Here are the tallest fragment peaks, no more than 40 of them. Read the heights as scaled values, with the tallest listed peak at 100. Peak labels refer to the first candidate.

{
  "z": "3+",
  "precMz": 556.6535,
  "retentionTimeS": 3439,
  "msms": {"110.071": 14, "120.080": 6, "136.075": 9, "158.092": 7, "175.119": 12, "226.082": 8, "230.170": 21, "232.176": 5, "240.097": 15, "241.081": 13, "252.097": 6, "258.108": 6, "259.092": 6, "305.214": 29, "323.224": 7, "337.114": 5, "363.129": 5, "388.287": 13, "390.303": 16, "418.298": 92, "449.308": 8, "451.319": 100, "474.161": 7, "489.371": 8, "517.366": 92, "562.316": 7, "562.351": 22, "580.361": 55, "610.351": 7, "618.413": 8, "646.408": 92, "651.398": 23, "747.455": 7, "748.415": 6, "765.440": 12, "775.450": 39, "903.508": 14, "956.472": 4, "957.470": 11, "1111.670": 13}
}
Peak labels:
451.319 y1+
418.298 b1+
646.408 b3+
517.366 b2+
580.361 y2+
775.450 b4+
305.214 cleaved tag
651.398 y3+
562.351 y2-H2O+
390.303 a1+
240.097 internal EQ-H2O
903.508 b5+
241.081 internal EE-H2O
765.440 y4+
618.413 a3+
489.371 a2+
747.455 a4+
259.092 internal EE
258.108 internal EQ
748.415 y4-NH3+
Possible sequences: {"[TMTpro]-LVEEQNAEK[TMTpro]": "almost certain, 99%"}
Modifications: a TMTpro tag on the N-terminus and a TMTpro tag on K9; Calculated monoisotopic mass: 1666.9387 Da; Precursor mass error: -0.0 ppm; Matched intensity: 79%; Bond coverage: 8 of 8; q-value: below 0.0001; Residues the ladder does not order: none

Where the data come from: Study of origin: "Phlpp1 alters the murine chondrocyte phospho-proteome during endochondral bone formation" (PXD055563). organism=Mus musculus. Recorded for this sample: material: chondrocytes; extract: total protein (unenriched); fraction: 09. Peptides were produced with trypsin as the protease. Instrument of acquisition: Orbitrap Fusion Lumos.